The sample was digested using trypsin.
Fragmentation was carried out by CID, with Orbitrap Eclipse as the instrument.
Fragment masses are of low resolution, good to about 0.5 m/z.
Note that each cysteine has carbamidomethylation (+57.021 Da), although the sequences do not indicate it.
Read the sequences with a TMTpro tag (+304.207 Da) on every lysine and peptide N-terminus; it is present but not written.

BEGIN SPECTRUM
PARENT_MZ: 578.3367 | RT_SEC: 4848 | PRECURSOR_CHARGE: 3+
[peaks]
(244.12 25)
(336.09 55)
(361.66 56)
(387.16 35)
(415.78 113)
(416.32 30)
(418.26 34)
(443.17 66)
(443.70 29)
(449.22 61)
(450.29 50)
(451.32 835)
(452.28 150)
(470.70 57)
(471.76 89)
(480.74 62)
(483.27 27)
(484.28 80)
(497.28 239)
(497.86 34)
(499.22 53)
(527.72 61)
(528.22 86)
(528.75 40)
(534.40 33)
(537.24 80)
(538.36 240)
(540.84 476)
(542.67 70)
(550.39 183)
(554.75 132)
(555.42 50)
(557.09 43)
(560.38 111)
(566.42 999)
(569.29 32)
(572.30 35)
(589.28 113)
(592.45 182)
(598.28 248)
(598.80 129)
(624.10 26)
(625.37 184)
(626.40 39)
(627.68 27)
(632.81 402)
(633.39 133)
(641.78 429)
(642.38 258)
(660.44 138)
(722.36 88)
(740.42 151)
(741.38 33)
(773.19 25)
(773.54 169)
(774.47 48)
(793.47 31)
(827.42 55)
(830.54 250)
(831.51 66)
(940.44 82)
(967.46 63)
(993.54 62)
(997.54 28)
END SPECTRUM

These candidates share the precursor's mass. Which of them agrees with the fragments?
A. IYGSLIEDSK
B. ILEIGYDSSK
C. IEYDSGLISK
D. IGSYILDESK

Which one? B, ILEIGYDSSK.

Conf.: secure
Interpreted peaks: {"415.78": "b5²⁺", "418.26": "b1", "451.32": "y1", "471.76": "y6-H2O²⁺", "480.74": "y6²⁺", "497.28": "b6²⁺", "537.24": "y7²⁺", "538.36": "y2", "554.75": "b7²⁺", "598.28": "b8²⁺", "625.37": "y3", "626.40": "y3 M+1", "632.81": "b9-H2O²⁺", "641.78": "b9²⁺", "660.44": "b3", "722.36": "y4-H2O", "740.42": "y4", "741.38": "y4 M+1", "773.54": "b4", "774.47": "b4 M+1", "830.54": "b5", "831.51": "b5 M+1", "993.54": "b6"}